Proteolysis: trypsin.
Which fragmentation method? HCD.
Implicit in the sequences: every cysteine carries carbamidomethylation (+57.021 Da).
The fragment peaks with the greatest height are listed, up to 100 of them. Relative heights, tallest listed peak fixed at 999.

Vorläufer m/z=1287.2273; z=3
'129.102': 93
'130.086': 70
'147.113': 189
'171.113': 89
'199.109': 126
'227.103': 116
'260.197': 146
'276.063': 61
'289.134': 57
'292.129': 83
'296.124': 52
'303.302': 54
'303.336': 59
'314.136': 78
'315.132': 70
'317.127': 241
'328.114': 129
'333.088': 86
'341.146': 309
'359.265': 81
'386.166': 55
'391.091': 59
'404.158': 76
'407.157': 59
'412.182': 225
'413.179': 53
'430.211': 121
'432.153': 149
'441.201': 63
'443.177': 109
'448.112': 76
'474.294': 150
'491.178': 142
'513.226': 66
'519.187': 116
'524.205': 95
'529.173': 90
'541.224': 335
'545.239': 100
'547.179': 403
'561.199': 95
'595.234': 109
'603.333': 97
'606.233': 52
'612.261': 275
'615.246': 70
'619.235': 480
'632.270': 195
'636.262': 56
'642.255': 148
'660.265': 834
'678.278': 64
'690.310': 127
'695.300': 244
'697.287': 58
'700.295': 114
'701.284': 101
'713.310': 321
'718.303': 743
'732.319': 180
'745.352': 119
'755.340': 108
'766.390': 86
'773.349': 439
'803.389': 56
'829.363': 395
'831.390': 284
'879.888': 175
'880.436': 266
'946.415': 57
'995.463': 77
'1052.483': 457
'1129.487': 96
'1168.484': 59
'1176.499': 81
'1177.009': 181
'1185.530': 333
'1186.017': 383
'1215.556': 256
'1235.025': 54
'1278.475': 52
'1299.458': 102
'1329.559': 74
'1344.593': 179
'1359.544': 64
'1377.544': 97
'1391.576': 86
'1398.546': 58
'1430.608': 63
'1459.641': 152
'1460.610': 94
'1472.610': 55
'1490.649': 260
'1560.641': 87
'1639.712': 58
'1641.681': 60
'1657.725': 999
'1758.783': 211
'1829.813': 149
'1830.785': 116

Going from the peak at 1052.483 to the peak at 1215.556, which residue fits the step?
They sit 163.073 apart, and that matches tyrosine (Y) (residue mass 163.063).

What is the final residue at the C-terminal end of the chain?
Lysine, K.

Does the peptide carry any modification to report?
No reportable modification.

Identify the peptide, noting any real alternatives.
IDDCGVLPDDYQVPENAEATPTDEYGDNYEDVLK [0.99]

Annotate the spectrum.
y1-H2O (129.102), y1-NH3 (130.086), y1 (147.113), TP-CO internal (171.113), TP internal (199.109), PE internal (227.103), y2 (260.197), DC internal (276.063), YQ internal (292.129), PTD-H2O internal (296.124), PTD internal (314.136), ENA internal (315.132), CGV internal (317.127), PDD internal (328.114), DCG internal (333.088), PEN internal (341.146), y3 (359.265), NAEA internal (386.166), DDC internal (391.091), DYQ internal (407.157), PENA internal (412.182), CGVL internal (430.211), DCGV internal (432.153), LPDD internal (441.201), PTDE internal (443.177), DDCG internal (448.112), y4 (474.294), PDDY internal (491.178), PENAE internal (541.224), b5 (561.199), y5 (603.333), PENAEA internal (612.261), PDDYQ internal (619.235), a6 (632.270), b6-H2O (642.255), b6 (660.265), PDDYQV internal (718.303), a7 (745.352), b7-H2O (755.340), y6 (766.390), b7 (773.349), y14^2 (829.363), y15^2 (879.888), y7 (880.436), y8 (995.463), y9 (1052.483), y21-H2O^2 (1176.499), y21-NH3^2 (1177.009), y21^2 (1185.530), y10 (1215.556), y11 (1344.593), b12 (1391.576), y12 (1459.641), b13 (1490.649), y14-H2O (1639.712), y14 (1657.725), y15 (1758.783), y16 (1829.813), b16 (1830.785)